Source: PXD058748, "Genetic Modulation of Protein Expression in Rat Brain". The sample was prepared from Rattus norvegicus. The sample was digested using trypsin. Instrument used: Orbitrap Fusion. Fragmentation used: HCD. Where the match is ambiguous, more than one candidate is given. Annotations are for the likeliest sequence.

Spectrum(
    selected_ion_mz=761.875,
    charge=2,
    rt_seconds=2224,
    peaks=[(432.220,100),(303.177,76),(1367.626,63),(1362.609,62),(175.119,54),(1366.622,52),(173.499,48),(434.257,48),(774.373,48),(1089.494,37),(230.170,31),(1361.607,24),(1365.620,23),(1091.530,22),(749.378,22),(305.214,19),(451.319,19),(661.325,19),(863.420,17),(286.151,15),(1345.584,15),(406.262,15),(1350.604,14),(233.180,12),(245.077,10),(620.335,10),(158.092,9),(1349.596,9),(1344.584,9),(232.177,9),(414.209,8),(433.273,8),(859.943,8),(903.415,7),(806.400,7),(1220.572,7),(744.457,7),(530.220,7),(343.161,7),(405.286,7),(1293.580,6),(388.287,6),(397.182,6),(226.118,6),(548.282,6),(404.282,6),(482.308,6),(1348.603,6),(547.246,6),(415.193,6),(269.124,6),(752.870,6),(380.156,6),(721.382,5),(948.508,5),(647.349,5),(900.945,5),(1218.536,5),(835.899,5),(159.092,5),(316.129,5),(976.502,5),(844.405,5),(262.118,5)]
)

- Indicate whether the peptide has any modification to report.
  Affirmative: a TMTpro tag on the N-terminus.

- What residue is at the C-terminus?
  Arginine, i.e. R.

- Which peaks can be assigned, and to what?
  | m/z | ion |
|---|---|
| 158.09 | y1-NH3 |
| 159.09 | immonium W |
| 175.12 | y1 |
| 245.08 | int. DE |
| 286.15 | y2-NH3 |
| 303.18 | y2 |
| 305.21 | whole tag |
| 316.13 | int. WE |
| 343.16 | int. GGLD |
| 406.26 | a1 |
| 414.21 | y3-H2O |
| 415.19 | y3-NH3 |
| 432.22 | y3 |
| 434.26 | b1 |
| 530.22 | y4-NH3 |
| 547.25 | y4 |
| 620.34 | b2 |
| 721.38 | a3 |
| 749.38 | b3 |
| 752.87 | precursor-H2O^2+ |
| 774.37 | y7 |
| 806.40 | b4 |
| 863.42 | b5 |
| 903.42 | y8 |
| 948.51 | a6 |
| 976.50 | b6 |
| 1089.49 | y9 |
| 1091.53 | b7 |
| 1220.57 | b8 |

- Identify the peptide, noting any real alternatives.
  [TMTpro]-EWEGGLDEQR - 0.99

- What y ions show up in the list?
  y1, y2, y3, y4, y7, y8 and y9.

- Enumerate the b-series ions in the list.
  b1, b2, b3, b4, b5, b6, b7 and b8.